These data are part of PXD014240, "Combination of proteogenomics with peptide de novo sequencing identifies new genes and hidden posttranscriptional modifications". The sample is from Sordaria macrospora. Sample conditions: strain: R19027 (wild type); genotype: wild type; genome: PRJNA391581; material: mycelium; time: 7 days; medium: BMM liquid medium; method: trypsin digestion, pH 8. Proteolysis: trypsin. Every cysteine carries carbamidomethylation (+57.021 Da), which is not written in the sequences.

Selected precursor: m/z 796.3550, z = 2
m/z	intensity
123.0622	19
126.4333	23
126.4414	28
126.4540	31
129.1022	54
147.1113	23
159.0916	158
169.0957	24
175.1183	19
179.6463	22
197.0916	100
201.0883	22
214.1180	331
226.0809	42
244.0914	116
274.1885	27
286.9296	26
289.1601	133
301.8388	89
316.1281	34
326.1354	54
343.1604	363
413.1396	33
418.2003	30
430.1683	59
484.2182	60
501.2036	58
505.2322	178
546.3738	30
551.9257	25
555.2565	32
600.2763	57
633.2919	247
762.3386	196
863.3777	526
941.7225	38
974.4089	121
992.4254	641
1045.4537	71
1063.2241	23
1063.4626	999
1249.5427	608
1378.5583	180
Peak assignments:
* 175.1183 = y(1)
* 289.1601 = y(3)
* 418.2003 = y(4)
* 505.2322 = y(5)
* 633.2919 = y(6)
* 762.3386 = y(7)
* 863.3777 = y(8)
* 992.4254 = y(9)
* 1063.4626 = y(10)
* 1249.5427 = y(11)
* 214.1180 = b(2)
* 343.1604 = b(3)
* 600.2763 = b(5)
* 974.4089 = y(9)-H2O
* 1045.4537 = y(10)-H2O
* 197.0916 = b(2)-NH3
* 326.1354 = b(3)-NH3
* 201.0883 = internal AE
* 226.0809 = internal NE-H2O
* 244.0914 = internal NE
* 316.1281 = internal EW
* 430.1683 = internal NEW
* 159.0916 = W immonium
Peptide: VNEWAETEQSEGGR
Est. probability: 0.99
Modified residues: none
Calculated monoisotopic mass: 1590.6910 Da
Matched intensity: 86%
Bonds covered: 11 of 13
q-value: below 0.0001
Organism: Sordaria macrospora
Residues whose order the peaks leave open: V1-N2